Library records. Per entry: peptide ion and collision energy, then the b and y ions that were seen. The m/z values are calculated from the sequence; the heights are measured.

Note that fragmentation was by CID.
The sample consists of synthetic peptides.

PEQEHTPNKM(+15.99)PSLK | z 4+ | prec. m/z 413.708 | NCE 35
[130.602, 4] [y2(2+)]
[147.113, 6] [y1]
[222.644, 13] [y4(2+)]
[227.103, 13] [b2]
[260.197, 4] [y2]
[278.490, 2] [y7(3+)]
[296.162, 32] [y5(2+)]
[311.135, 36] [b5(2+)]
[344.523, 13] [y9(3+)]
[347.229, 13] [y3]
[355.161, 4] [b3]
[360.210, 4] [y6(2+)]
[361.659, 60] [b6(2+)]
[390.210, 4] [y10(3+)]
[403.517, 21] [b10(3+)]
[433.224, 2] [y11(3+)]
[444.282, 94] [y4]
[464.879, 17] [b12(3+)]
[465.758, 100] [y8(2+)]
[467.207, 19] [b8(2+)]
[475.910, 15] [y12(3+)]
[484.204, 15] [b4]
[502.573, 38] [b13(3+)]
[516.281, 32] [y9(2+)]
[518.924, 11] [y13(3+)]
[531.254, 70] [b9(2+)]
[591.317, 11] [y5]
[621.263, 9] [b5]
[696.814, 2] [b12(2+)]
[722.310, 4] [b6]

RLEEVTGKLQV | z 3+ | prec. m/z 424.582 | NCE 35
[264.642, 2] [b4(2+)]
[314.177, 29] [b5(2+)]
[323.200, 68] [y6(2+)]
[364.701, 68] [b6(2+)]
[372.734, 6] [y7(2+)]
[393.211, 19] [b7(2+)]
[399.235, 2] [b3]
[487.324, 2] [y4]
[513.801, 2] [b9(2+)]
[528.278, 47] [b4]
[544.345, 44] [y5]
[577.830, 100] [b10(2+)]
[627.346, 41] [b5]
[645.393, 42] [y6]

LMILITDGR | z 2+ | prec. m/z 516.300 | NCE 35
[232.140, 8] [y2]
[245.132, 45] [b2]
[347.167, 24] [y3]
[358.216, 37] [b3]
[394.237, 19] [y7(2+)]
[448.215, 76] [y4]
[459.758, 3] [y8(2+)]
[471.300, 47] [b4]
[561.299, 78] [y5]
[584.384, 46] [b5]
[674.383, 76] [y6]
[685.432, 15] [b6]
[787.467, 100] [y7]
[800.459, 4] [b7]
[857.480, 2] [b8]
[918.508, 2] [y8]

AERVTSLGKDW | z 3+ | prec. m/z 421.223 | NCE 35
[201.087, 7] [b2]
[205.097, 1] [y1]
[228.632, 1] [b4(2+)]
[279.156, 12] [b5(2+)]
[309.666, 27] [y5(2+)]
[320.124, 2] [y2]
[322.672, 8] [b6(2+)]
[353.182, 18] [y6(2+)]
[357.188, 6] [b3]
[379.214, 38] [b7(2+)]
[403.706, 6] [y7(2+)]
[407.725, 2] [b8(2+)]
[448.219, 2] [y3]
[456.257, 4] [b4]
[505.241, 100] [y4]
[529.285, 7] [b10(2+)]
[531.291, 13] [y9(2+)]
[557.304, 16] [b5]
[595.812, 2] [y10(2+)]
[618.325, 13] [y5]
[644.336, 18] [b6]
[705.357, 12] [y6]

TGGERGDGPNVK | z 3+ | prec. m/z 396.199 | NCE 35
[147.113, 1] [y1]
[159.076, 6] [b2]
[246.181, 2] [y2]
[337.149, 4] [b7(2+)]
[421.728, 2] [y8(2+)]
[457.277, 2] [y4]
[471.207, 2] [b10(2+)]
[486.249, 6] [y9(2+)]
[501.242, 1] [b5]
[514.298, 57] [y5]
[520.741, 2] [b11(2+)]
[543.270, 100] [y11(2+)]

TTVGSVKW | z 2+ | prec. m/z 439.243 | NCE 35
[203.103, 35] [b2]
[205.097, 42] [y1]
[302.171, 3] [b3]
[333.192, 6] [y2]
[337.198, 2] [b7(2+)]
[338.195, 10] [y6(2+)]
[359.193, 3] [b4]
[388.719, 2] [y7(2+)]
[432.261, 3] [y3]
[519.293, 9] [y4]
[545.293, 21] [b6]
[576.314, 65] [y5]
[673.388, 60] [b7]
[675.382, 100] [y6]
[776.430, 2] [y7]

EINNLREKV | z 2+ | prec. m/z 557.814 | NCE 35
[243.134, 12] [b2]
[246.181, 18] [y2]
[357.177, 12] [b3]
[370.706, 6] [b6(2+)]
[375.224, 12] [y3]
[379.730, 6] [y6(2+)]
[435.227, 6] [b7(2+)]
[436.751, 82] [y7(2+)]
[471.220, 6] [b4]
[493.293, 71] [y8(2+)]
[499.275, 100] [b8(2+)]
[531.325, 88] [y4]
[584.304, 6] [b5]
[644.409, 35] [y5]
[740.405, 24] [b6]
[758.452, 35] [y6]
[869.448, 35] [b7]
[872.495, 76] [y7]
[997.543, 6] [b8]

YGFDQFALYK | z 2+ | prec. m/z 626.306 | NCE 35
[221.092, 26] [b2]
[310.176, 80] [y2]
[321.186, 1] [y5(2+)]
[368.160, 16] [b3]
[385.216, 1] [y6(2+)]
[423.260, 50] [y3]
[483.187, 60] [b4]
[494.297, 44] [y4]
[516.263, 65] [y8(2+)]
[544.774, 4] [y9(2+)]
[611.246, 19] [b5]
[641.366, 56] [y5]
[758.314, 11] [b6]
[769.424, 80] [y6]
[829.352, 19] [b7]
[884.451, 100] [y7]
[942.436, 42] [b8]
[1031.520, 70] [y8]
[1088.541, 48] [y9]
[1105.499, 26] [b9]

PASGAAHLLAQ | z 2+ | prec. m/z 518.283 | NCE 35
[147.076, 5] [y1]
[169.097, 10] [b2]
[218.114, 37] [y2]
[256.129, 7] [b3]
[296.646, 7] [b7(2+)]
[313.151, 5] [b4]
[331.198, 11] [y3]
[353.188, 23] [b8(2+)]
[362.211, 2] [y7(2+)]
[384.188, 6] [b5]
[390.722, 2] [y8(2+)]
[409.730, 26] [b9(2+)]
[434.238, 4] [y9(2+)]
[444.282, 23] [y4]
[445.248, 44] [b10(2+)]
[455.225, 38] [b6]
[469.756, 7] [y10(2+)]
[581.341, 19] [y5]
[592.284, 25] [b7]
[652.378, 19] [y6]
[705.368, 29] [b8]
[723.415, 6] [y7]
[780.436, 11] [y8]
[818.452, 92] [b9]
[867.468, 56] [y9]
[889.489, 100] [b10]
[938.505, 11] [y10]

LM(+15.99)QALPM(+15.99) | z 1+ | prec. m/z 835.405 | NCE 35
[263.106, 8] [y2]
[376.190, 3] [y3]
[389.185, 5] [b3]
[460.222, 12] [b4]
[573.307, 100] [b5]
[575.286, 3] [y5]
[670.359, 2] [b6]

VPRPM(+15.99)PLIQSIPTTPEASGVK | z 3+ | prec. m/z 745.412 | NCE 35
[460.773, 1] [b8(2+)]
[493.761, 28] [y10(2+)]
[524.802, 6] [b9(2+)]
[550.303, 3] [y11(2+)]
[568.318, 10] [b10(2+)]
[624.860, 55] [b11(2+)]
[673.387, 2] [b12(2+)]
[687.367, 6] [y7]
[714.391, 1] [y14(2+)]
[723.911, 4] [b13(2+)]
[774.434, 3] [b14(2+)]
[788.415, 3] [y8]
[807.455, 1] [b7]
[889.463, 2] [y9]
[920.539, 3] [b8]
[986.515, 100] [y10]
[1044.562, 3] [b20(2+)]
[1048.597, 2] [b9]
[1135.629, 1] [b10]
[1186.631, 2] [y12]
[1248.713, 11] [b11]

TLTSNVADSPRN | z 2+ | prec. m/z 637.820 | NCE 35
[215.139, 9] [b2]
[289.162, 2] [y2]
[316.187, 5] [b3]
[386.215, 42] [y3]
[403.219, 2] [b4]
[436.715, 2] [y8(2+)]
[473.247, 57] [y4]
[517.262, 4] [b5]
[530.755, 42] [y10(2+)]
[571.794, 22] [b11(2+)]
[587.297, 2] [y11(2+)]
[588.274, 41] [y5]
[616.330, 33] [b6]
[659.311, 100] [y6]
[687.367, 9] [b7]
[758.379, 20] [y7]
[802.394, 25] [b8]
[872.422, 20] [y8]
[889.426, 16] [b9]
[959.454, 19] [y9]
[986.479, 1] [b10]
[1060.502, 38] [y10]
[1142.580, 2] [b11]

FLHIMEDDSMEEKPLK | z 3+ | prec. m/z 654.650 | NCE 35
[260.197, 2] [y2]
[261.160, 5] [b2]
[357.250, 14] [y3]
[398.219, 30] [b3]
[437.739, 9] [y7(2+)]
[443.710, 2] [b7(2+)]
[481.255, 43] [y8(2+)]
[485.345, 14] [y4]
[501.223, 7] [b8(2+)]
[511.303, 11] [b4]
[538.768, 16] [y9(2+)]
[544.740, 9] [b9(2+)]
[596.282, 14] [y10(2+)]
[610.260, 7] [b10(2+)]
[614.387, 16] [y5]
[642.343, 9] [b5]
[726.323, 64] [y12(2+)]
[739.302, 2] [b12(2+)]
[743.430, 27] [y6]
[771.386, 5] [b6]
[782.865, 80] [y13(2+)]
[803.350, 5] [b13(2+)]
[851.876, 100] [b14(2+)]
[874.470, 11] [y7]
[886.413, 11] [b7]
[907.937, 5] [y15(2+)]
[908.418, 18] [b15(2+)]
[961.502, 5] [y8]
[1001.440, 14] [b8]
[1076.529, 2] [y9]
[1088.472, 14] [b9]
[1451.639, 2] [y12]
[1477.597, 5] [b12]

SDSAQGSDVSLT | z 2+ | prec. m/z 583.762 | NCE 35
[203.066, 3] [b2]
[233.150, 6] [y2]
[290.098, 6] [b3]
[320.182, 19] [y3]
[361.135, 13] [b4]
[419.250, 16] [y4]
[489.194, 90] [b5]
[534.277, 100] [y5]
[546.215, 16] [b6]
[621.309, 6] [y6]
[633.247, 61] [b7]
[678.330, 94] [y7]
[748.274, 16] [b8]
[806.389, 32] [y8]
[847.343, 77] [b9]
[877.426, 6] [y9]
[934.375, 39] [b10]
[1047.459, 71] [b11]